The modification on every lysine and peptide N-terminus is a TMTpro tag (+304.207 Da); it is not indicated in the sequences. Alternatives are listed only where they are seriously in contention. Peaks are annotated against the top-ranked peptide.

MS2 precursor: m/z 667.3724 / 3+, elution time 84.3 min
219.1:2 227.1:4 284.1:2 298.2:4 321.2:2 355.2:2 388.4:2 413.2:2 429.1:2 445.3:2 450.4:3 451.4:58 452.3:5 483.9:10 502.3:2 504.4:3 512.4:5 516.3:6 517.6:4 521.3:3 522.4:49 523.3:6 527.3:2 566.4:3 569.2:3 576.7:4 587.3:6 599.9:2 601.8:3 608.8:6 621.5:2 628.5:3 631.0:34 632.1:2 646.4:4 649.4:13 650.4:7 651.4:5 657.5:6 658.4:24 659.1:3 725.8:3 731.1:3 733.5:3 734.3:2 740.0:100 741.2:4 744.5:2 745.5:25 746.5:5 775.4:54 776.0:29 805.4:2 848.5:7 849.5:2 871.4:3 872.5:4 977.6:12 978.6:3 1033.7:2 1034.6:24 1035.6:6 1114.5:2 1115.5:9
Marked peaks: 451.4 (y1 +K); 522.4 (y2 +A); 483.9 (y6++); 512.4 (y7++ +G); 646.4 (b3 +EVL); 745.5 (b4 +V); 848.5 (b5 +C); 977.6 (b6 +E); 1034.6 (b7 +G); 566.4 (b8++ +P); 631.0 (b9++ +E); 740.0 (b11++ +AF); 775.4 (b12++ +A); 504.4 (y2-H2O); 452.3 (y1 M+1); 523.3 (y2 M+1); 746.5 (b4 M+1); 849.5 (b5 M+1); 978.6 (b6 M+1); 1035.6 (b7 M+1)
Putative peptide: EVLVCEGPEAFAK
Certainty: almost certain, 99%
Precursor mass error: +0.4 ppm; Backbone bonds with an ion: 9 of 12; Protein match: Pyruvate carboxylase (Pcb, Q0E9E2); Location: 562-574; Protein's organism: Drosophila melanogaster; Neutral mass: 1999.095 Da

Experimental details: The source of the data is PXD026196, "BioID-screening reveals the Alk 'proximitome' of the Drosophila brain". organism=Drosophila melanogaster. Streptavidin pull-down of biotinylated proteins from larval brains, on-bead LysC/trypsin digestion, TMTpro labelling, high-pH reversed-phase fractionation; nanoLC C18 on Orbitrap Fusion Lumos, data-dependent SPS-MS3 reporter quantitation. Sample details: material: larval brain; extract: streptavidin pull-down of biotinylated proteins. The proteins had been digested by trypsin. How were the spectra acquired? On Orbitrap Fusion Lumos, using CID. Fragment tolerance: 0.5 m/z.